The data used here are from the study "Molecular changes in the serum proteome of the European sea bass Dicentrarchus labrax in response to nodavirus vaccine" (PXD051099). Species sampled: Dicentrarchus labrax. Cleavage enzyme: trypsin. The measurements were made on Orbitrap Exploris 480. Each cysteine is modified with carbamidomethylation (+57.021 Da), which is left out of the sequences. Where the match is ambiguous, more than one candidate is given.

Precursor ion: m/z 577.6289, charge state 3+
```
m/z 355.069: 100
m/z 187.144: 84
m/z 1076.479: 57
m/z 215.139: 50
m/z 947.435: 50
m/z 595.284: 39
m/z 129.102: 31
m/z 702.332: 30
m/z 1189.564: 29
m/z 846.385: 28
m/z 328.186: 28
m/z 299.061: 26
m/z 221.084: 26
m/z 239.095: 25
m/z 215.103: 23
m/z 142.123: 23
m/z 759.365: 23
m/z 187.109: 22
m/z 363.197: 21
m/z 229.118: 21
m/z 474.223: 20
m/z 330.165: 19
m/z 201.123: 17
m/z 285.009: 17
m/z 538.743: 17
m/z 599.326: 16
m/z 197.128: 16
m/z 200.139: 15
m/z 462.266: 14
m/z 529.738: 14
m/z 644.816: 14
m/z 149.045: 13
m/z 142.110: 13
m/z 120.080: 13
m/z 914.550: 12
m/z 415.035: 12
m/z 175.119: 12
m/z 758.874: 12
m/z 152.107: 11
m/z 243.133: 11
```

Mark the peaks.
175.119 [y1] | 187.109 [internal DV-CO] | 187.144 [a2] | 197.128 [b2-H2O] | 201.123 [internal VT] | 215.103 [internal DV] | 215.139 [b2] | 229.118 [internal ID] | 243.133 [internal LE] | 328.186 [internal IDV] | 330.165 [internal TID] | 363.197 [y3] | 462.266 [y4] | 474.223 [y8²⁺] | 529.738 [y9-H2O²⁺] | 538.743 [y9²⁺] | 595.284 [y10²⁺] | 599.326 [y5] | 644.816 [y11²⁺] | 702.332 [y12²⁺] | 758.874 [y13²⁺] | 846.385 [y7] | 947.435 [y8] | 1076.479 [y9] | 1189.564 [y10]

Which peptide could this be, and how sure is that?
LTIDVLETSCHVTSR 99%

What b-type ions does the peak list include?
b2.